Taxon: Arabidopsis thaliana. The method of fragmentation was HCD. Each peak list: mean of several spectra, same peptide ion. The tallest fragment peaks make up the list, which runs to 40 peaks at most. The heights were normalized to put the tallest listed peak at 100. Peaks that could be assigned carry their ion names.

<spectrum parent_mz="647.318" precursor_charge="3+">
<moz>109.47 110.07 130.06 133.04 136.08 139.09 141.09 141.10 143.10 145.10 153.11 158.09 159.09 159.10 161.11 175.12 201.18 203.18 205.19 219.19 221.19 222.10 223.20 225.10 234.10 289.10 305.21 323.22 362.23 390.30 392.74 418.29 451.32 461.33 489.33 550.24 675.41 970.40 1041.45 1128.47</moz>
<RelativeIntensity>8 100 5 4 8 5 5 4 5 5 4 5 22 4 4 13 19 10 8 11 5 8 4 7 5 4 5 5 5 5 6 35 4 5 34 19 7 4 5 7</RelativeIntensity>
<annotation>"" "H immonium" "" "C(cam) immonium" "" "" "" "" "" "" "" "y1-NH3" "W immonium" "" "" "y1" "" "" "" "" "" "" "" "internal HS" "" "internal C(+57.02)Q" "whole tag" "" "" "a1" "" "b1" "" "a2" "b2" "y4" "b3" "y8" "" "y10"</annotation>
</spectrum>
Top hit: (+304.21)-LAWHSAGTFDC(+57.02)QSR (0.99)
Formula: C77[13C]7H126N25[15N]O25S; Explained intensity: 65%; Bond coverage: 7 of 13; Protein: L-ascorbate peroxidase 1, cytosolic (APX1, Q05431); Protein's organism: Arabidopsis thaliana